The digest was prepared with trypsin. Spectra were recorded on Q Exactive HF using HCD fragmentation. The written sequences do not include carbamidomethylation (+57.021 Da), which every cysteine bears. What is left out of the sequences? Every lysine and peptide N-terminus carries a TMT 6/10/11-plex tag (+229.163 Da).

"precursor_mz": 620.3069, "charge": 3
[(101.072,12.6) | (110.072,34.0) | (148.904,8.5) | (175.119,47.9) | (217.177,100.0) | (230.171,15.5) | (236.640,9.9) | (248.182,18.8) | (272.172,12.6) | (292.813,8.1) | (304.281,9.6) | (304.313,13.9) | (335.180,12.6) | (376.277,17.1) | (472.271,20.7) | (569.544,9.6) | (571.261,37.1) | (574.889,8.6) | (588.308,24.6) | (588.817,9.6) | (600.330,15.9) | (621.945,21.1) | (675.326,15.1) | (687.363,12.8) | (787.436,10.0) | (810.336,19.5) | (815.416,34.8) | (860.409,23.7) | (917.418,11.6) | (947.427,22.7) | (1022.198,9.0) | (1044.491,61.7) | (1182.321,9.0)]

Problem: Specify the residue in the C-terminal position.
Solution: Arginine, symbol R.

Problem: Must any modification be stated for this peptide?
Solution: No reportable modification.

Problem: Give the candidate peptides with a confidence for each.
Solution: NQQSQPSGQSPQGMR, 99%

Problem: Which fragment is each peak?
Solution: 101.07 [imm. Q] | 175.12 [y1] | 230.17 [whole tag] | 472.27 [b2] | 571.26 [y5-NH3] | 600.33 [b3] | 675.33 [y6] | 687.36 [b4] | 815.42 [b5] | 860.41 [y8] | 947.43 [y9] | 1044.49 [y10]

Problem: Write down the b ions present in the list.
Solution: b2, b3, b4 and b5.

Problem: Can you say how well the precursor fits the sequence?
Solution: +1.8 ppm, based on a calculated m/z of 620.3058.

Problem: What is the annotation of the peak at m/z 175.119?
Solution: m/z 175.119 is assigned as y1, that is, the last residue (R), charge 1+.